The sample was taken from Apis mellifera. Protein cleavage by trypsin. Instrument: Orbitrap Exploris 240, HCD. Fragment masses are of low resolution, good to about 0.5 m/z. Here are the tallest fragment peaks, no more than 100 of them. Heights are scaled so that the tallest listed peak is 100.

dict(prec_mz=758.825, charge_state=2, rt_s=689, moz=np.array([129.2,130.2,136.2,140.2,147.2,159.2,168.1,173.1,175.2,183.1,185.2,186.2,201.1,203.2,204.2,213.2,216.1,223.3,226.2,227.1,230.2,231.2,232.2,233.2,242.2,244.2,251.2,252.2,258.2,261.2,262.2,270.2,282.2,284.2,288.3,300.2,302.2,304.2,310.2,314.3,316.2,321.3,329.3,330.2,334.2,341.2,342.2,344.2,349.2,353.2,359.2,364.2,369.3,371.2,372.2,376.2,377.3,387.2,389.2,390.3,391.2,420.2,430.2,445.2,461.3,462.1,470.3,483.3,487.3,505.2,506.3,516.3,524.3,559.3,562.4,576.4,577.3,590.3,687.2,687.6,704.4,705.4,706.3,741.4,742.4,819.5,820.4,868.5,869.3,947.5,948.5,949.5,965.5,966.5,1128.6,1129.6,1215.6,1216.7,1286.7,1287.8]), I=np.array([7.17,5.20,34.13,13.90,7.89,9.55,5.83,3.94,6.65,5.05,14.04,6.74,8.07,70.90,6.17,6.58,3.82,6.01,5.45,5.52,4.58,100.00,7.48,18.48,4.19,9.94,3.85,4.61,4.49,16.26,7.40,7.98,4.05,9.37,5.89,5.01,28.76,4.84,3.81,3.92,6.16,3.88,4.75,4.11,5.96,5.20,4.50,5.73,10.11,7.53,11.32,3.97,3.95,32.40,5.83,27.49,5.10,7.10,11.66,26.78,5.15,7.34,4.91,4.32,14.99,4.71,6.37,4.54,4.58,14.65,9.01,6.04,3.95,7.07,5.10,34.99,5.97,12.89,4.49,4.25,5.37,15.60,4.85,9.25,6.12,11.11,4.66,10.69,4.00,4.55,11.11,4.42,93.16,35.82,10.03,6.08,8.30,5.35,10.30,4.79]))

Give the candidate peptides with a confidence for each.
1. TEASYPYEAENDK (prob. 99%)

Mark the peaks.
y1-18 129.2
imm. Y 136.2
y1 147.2
a2 203.2
b2-18 213.2
b2 231.2
y2-18 244.2
y2 262.2
b3-18 284.2
b3 302.2
y6^2 353.2
y3-17 359.2
b4-18 371.2
b4-18+i 372.2
y3 376.2
y3+i 377.3
b4 389.2
y8^2 483.3
y4-18 487.3
y4 505.2
a5 524.3
y5 576.4
y5+i 577.3
y6 705.4
y6+i 706.3
y7 868.5
y7+i 869.3
y8-18 947.5
y8-17 948.5
y8-17+i 949.5
y8 965.5
y8+i 966.5
y9 1128.6
y9+i 1129.6
y10 1215.6
y10+i 1216.7
y11 1286.7
y11+i 1287.8

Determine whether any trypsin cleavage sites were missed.
It has none.

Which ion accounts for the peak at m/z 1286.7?
Ion: y11. m/z: 1286.7. Corresponds to the last 11 residues (ASYPYEAENDK), charge 1+.

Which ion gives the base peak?
m/z 231.2 is b2: the first 2 residues (TE), charge 1+.

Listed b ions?
b2, b3 and b4.